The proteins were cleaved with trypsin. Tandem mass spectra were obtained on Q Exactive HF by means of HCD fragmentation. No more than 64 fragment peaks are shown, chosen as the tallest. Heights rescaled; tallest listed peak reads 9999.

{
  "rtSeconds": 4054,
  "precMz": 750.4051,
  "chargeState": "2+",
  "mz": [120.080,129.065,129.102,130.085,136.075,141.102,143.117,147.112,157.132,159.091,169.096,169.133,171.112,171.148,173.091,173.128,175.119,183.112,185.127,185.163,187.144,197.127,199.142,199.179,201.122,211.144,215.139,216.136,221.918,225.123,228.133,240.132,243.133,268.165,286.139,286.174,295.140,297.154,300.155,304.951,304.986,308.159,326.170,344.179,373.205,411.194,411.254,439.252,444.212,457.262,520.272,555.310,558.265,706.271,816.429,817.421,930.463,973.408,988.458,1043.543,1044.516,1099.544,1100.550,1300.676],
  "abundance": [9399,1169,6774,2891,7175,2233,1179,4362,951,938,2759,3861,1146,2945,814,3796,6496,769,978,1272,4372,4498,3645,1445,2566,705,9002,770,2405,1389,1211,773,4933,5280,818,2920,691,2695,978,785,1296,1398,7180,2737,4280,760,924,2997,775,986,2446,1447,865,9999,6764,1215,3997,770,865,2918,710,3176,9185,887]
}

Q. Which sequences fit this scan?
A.
#1 EITIINPAQFPEK (prob. 0.99)

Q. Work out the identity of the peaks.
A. 147.11: y1; 373.21: y3; 520.27: y4; 816.43: y7; 930.46: y8; 1043.54: y9; 243.13: b2; 344.18: b3; 457.26: b4; 129.10: y1-H2O; 130.09: y1-NH3; 225.12: b2-H2O; 326.17: b3-H2O; 439.25: b4-H2O; 215.14: a2; 297.15: PAQ internal; 411.19: NPAQ internal; 120.08: imm(F)

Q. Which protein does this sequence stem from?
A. Translation factor Guf1, mitochondrial (Guf1, Q8C3X4), residues 433 to 445.

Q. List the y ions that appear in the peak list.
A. y1, y3, y4, y7, y8 and y9.